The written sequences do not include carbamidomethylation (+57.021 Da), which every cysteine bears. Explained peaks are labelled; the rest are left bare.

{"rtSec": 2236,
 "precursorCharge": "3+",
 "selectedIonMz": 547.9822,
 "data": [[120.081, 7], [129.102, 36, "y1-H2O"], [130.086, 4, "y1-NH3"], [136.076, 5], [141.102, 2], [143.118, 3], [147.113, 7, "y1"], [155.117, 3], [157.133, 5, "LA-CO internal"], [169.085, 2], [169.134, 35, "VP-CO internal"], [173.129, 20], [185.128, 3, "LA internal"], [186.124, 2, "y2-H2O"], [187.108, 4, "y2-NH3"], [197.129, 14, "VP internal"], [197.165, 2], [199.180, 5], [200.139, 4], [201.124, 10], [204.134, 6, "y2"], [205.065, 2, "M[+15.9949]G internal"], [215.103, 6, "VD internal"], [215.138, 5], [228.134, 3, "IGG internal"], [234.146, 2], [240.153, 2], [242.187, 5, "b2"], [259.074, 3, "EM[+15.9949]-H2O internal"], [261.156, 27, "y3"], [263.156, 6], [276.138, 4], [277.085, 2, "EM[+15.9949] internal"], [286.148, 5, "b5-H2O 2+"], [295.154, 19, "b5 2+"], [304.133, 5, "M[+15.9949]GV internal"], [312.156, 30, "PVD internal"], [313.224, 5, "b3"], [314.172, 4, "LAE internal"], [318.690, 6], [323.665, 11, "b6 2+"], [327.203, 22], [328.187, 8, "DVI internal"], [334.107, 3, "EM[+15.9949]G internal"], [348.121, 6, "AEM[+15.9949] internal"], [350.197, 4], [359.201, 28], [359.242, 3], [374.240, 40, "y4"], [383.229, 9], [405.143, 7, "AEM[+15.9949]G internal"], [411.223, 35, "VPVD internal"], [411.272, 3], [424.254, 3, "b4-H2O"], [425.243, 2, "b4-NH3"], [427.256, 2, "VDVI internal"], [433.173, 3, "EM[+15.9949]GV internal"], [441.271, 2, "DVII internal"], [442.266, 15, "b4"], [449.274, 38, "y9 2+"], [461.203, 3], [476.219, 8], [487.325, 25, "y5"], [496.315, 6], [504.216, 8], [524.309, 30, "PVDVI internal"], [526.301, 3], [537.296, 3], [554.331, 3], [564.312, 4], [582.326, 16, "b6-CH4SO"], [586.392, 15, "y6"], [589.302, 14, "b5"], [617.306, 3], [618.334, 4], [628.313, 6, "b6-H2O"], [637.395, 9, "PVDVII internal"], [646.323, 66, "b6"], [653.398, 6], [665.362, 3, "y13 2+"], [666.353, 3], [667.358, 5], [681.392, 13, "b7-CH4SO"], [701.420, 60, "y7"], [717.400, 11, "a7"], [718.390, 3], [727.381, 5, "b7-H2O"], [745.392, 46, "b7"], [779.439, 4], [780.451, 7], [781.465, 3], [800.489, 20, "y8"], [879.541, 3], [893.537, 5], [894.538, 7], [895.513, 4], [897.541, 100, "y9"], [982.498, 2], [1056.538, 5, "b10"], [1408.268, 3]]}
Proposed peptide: KLAEM[+15.9949]GVPVDVIIGGK
How sure: firm, 99%
Elemental formula: C73H128N18O22S | Theoretical neutral mass: 1640.9171 Da | Explained intensity: 77% | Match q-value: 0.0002 | Organism: Anaerostipes caccae | Residues the ladder does not order: K1-L2

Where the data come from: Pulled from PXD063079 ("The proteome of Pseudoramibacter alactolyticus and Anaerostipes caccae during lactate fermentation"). The study covers Anaerostipes caccae and Pseudoramibacter alactolyticus. Sample details: material: cells; time: mid-exponential phase. Proteolytic enzyme: trypsin. The instrument in this experiment was Q Exactive; ions were fragmented by HCD.